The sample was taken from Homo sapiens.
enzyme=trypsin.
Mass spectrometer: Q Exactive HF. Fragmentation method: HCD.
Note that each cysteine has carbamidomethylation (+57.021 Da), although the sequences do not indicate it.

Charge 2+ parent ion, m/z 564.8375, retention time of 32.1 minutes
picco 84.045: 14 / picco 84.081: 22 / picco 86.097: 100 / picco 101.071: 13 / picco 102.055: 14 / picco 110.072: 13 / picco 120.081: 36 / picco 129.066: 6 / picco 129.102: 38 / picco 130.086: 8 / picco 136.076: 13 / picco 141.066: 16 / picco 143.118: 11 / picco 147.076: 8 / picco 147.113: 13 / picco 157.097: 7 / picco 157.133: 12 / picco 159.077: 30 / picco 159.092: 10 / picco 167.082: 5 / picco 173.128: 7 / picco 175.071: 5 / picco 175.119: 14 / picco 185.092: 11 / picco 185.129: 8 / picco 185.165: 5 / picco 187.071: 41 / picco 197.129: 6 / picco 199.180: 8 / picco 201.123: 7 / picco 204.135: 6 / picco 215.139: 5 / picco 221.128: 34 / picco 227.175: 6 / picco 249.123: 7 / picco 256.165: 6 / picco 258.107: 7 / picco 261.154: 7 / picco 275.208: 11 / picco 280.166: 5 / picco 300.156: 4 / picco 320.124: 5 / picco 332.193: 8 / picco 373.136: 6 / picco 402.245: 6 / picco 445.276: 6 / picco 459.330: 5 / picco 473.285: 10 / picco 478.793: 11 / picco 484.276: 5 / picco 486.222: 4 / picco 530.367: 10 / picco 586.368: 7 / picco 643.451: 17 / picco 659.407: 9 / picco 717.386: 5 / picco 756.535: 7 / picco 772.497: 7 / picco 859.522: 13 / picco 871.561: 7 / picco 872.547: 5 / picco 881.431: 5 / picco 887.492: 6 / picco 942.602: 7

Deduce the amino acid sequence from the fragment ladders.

Precursor m/z = 564.8375, charge = 2+, neutral mass = 1127.660 Da.

Here is the y series, read from the C-terminus and starting from water plus a proton (19.018):
y1 147.113: +128.095 = K
y2 275.208: +128.095 = K
y4 459.330: +184.122 = possibly A + L/I (order not shown)
y5 530.367: +71.037 = A
y6 643.451: +113.084 = L/I
y7 756.535: +113.084 = L/I
y8 871.561: +115.026 = D
y9 942.602: +71.041 = A
Subtracting the last y ion from MH+: 186.07 = possibly W, or A + D, or E + G (order not shown)

b ladder (N-terminus first), start = proton (1.007):
b? 187.071: +186.064 = possibly W, or A + D, or E + G (order not shown)
b? 258.107: +71.036 = A
b? 373.136: +115.029 = D
b? 486.222: +113.086 = L/I

Combined: [gap 186.064]ADLLA[gap 184.122]KK. These steps give only the mass of each gap. Any L could be I.

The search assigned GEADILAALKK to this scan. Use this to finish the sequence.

186.064: GE, 186.064 by calculation
184.122: AL, 184.121 by calculation
Whole peptide: calculated 1127.655 Da, measured 1127.660.

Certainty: 99%
Identified fragments: 147.113 [y1 +K], 275.208 [y2 +K], 459.330 [y4 +AL], 530.367 [y5 +A], 643.451 [y6 +L], 756.535 [y7 +I], 871.561 [y8 +D], 942.602 [y9 +A], 187.071 [b2 +GE], 258.107 [b3 +A], 373.136 [b4 +D], 486.222 [b5 +I], 129.102 [y1-H2O], 130.086 [y1-NH3], 159.077 [a2], 256.165 [internal LAA], 300.156 [internal ADI], 84.045 [Imm-E-H2O], 84.081 [Imm-K-NH3], 86.097 [Imm-L/I], 102.055 [Imm-E]